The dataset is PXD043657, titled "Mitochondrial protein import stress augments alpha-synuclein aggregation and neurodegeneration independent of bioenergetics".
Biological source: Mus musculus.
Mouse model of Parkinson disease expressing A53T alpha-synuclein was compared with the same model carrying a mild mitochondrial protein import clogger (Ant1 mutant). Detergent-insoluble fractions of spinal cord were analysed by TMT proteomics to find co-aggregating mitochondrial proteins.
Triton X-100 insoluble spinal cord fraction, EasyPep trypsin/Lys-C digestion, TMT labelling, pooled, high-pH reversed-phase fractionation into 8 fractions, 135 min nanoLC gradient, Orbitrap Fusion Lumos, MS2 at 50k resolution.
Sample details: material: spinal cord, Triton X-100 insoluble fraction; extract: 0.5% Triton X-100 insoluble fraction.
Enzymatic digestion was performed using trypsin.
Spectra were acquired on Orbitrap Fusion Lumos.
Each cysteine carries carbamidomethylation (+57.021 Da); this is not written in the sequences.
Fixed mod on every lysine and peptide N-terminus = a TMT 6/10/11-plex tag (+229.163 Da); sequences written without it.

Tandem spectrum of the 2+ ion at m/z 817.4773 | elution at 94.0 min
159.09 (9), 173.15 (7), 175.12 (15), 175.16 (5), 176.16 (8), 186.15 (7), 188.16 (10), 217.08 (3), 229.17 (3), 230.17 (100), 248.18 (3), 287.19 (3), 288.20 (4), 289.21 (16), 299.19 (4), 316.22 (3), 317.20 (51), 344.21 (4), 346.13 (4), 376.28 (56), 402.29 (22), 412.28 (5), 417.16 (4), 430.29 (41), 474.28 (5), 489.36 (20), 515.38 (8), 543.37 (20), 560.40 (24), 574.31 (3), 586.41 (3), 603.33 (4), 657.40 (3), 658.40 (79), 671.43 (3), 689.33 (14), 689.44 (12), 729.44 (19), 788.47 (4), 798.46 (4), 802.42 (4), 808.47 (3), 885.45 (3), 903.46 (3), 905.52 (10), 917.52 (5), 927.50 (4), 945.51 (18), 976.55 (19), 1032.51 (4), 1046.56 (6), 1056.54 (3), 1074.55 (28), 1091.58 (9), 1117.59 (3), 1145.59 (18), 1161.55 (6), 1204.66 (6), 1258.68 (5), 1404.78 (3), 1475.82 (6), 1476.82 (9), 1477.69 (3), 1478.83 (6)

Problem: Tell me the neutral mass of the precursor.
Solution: 1632.940 Da, i.e. (m/z − 1.00728) × 2.

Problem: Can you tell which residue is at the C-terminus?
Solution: Lysine (K)

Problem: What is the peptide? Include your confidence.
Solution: SLLDASEEAIK (confident, 99%)

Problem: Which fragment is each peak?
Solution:
internal-SE 217.08
cleaved tag 230.17
a1 289.21
b1 317.20
internal-SEE 346.13
y1 376.28
a2 402.29
b2-H2O 412.28
internal-ASEE 417.16
b2 430.29
y2 489.36
a3 515.38
b3 543.37
y3 560.40
b4 658.40
y4-H2O 671.43
y4 689.44
b5 729.44
b6-H2O 798.46
precursor-H2O++ 808.47
y6 905.52
a7 917.52
b7-H2O 927.50
b7 945.51
y7 976.55
a8 1046.56
b8-H2O 1056.54
b8 1074.55
y8 1091.58
a9 1117.59
b9 1145.59
y9 1204.66
b10 1258.68
Probably mixed in: NTEDLTEEWLR (2+, m/z 817.92): y1 175.12, y2 288.20, y3 474.28, b3 574.31, y4 603.33, b4 689.33, b5 802.42, b6 903.46, b7 1032.51, b8 1161.55